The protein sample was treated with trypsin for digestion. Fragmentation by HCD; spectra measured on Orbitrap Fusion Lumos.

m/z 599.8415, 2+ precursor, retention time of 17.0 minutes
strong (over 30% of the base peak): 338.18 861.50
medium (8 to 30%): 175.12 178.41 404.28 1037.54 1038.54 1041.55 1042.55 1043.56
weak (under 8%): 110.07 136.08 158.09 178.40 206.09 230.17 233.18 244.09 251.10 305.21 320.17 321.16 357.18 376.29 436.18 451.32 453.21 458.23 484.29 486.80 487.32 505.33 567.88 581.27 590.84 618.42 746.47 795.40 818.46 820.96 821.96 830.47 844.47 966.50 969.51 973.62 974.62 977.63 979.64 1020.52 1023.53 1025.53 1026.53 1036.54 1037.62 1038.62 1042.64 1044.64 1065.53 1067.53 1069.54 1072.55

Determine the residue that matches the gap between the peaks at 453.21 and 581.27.
They sit 128.06 apart, and that matches glutamine (Q) (residue mass 128.06).

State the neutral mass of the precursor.
Mass (neutral) 1197.668 Da, computed as (m/z − 1.00728) × 2.

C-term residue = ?
Arginine (R)

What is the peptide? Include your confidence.
  [TMTpro]-VTLQDYR 0.99

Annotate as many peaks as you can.
175.12 (y1) | 338.18 (y2) | 453.21 (y3) | 581.27 (y4) | 795.40 (y6) | 404.28 (b1) | 505.33 (b2) | 618.42 (b3) | 746.47 (b4) | 861.50 (b5) | 158.09 (y1-NH3) | 320.17 (y2-H2O) | 321.16 (y2-NH3) | 436.18 (y3-NH3) | 487.32 (b2-H2O) | 844.47 (b5-NH3) | 376.29 (a1) | 590.84 (precursor-H2O++) | 244.09 (internal QD) | 357.18 (internal LQD) | 458.23 (internal TLQD) | 136.08 (immonium Y) | 305.21 (whole tag)

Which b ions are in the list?
b1, b2, b3, b4 and b5.

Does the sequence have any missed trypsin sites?
There are none.

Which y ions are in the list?
y1, y2, y3, y4 and y6.

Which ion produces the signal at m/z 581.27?
Ion: y4. m/z: 581.27. Corresponds to the last 4 residues (QDYR), charge 1+.